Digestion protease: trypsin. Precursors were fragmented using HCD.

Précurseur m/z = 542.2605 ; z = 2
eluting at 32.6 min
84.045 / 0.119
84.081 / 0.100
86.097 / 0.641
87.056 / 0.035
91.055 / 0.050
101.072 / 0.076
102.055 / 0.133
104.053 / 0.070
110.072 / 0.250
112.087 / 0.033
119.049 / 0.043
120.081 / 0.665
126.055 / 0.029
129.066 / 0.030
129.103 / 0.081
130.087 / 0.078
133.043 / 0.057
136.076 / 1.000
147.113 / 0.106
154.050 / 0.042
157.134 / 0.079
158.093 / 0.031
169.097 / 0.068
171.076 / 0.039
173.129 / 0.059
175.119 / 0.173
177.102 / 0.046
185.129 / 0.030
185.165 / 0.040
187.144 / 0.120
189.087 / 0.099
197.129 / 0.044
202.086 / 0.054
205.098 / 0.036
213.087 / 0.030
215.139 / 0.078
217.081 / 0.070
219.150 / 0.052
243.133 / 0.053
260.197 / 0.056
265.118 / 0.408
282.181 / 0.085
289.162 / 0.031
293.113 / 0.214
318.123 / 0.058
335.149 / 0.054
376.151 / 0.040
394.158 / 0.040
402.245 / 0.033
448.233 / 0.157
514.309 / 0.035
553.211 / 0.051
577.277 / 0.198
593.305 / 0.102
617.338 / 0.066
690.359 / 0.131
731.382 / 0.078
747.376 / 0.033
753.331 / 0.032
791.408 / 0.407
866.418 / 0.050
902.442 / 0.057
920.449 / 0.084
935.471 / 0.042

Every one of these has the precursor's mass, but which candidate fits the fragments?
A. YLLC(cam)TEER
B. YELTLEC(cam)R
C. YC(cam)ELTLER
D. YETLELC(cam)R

The answer is D. Matching the b and y ions to the spectrum gives 2 for A, 6 for B, 2 for C and 9 for D.

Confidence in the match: 0.99
Interpreted peaks: 84.05 = Imm-E-H2O | 86.10 = Imm-L/I | 102.06 = Imm-E | 112.09 = Imm-R-NH3 | 133.04 = Imm-C(cam) | 136.08 = Imm-Y | 158.09 = y1-NH3 | 175.12 = y1 | 187.14 = int. TL-CO | 197.13 = int. TL-H2O | 215.14 = int. TL | 243.13 = int. LE | 265.12 = a2 | 293.11 = b2 | 318.12 = y2-NH3 | 335.15 = y2 | 376.15 = b3-H2O | 394.16 = b3 | 448.23 = y3 | 577.28 = y4 | 690.36 = y5 | 791.41 = y6 | 902.44 = y7-H2O | 920.45 = y7